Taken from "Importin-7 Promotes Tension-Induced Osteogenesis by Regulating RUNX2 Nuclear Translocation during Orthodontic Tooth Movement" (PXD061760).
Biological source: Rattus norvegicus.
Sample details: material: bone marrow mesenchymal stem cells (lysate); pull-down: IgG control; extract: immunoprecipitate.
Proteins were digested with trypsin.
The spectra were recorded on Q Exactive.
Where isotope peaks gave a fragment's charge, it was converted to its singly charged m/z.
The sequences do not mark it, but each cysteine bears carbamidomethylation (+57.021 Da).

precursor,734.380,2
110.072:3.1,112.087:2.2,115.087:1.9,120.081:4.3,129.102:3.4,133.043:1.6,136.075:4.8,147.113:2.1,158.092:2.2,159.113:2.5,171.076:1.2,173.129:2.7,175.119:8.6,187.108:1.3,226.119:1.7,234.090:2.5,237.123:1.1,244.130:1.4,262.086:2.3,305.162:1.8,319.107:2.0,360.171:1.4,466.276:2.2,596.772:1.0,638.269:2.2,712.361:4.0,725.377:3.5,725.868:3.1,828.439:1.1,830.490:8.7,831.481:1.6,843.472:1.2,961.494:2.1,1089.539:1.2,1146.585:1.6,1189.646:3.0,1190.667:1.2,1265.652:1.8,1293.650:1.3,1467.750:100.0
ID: CTGYRPILQGFR, probability 99%
Monoisotopic mass: 1466.7453 Da
Share of listed intensity explained: 82%
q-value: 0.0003
Organism: Rattus norvegicus
Observed mass: 1466.745 Da
Peak identities:
ion	m/z
R-NH3 immonium	112.087
F immonium	120.081
a1	133.043
Y immonium	136.075
y1-NH3	158.092
y1	175.119
a2	234.090
b2	262.086
y2-NH3	305.162
b3	319.107
b5	638.269
precursor-H2O++	725.377
precursor-NH3++	725.868
y7	830.490
b8	961.494
b9	1089.539
b10	1146.585
y10-NH3	1189.646
a11	1265.652
b11	1293.650
precursor	1467.750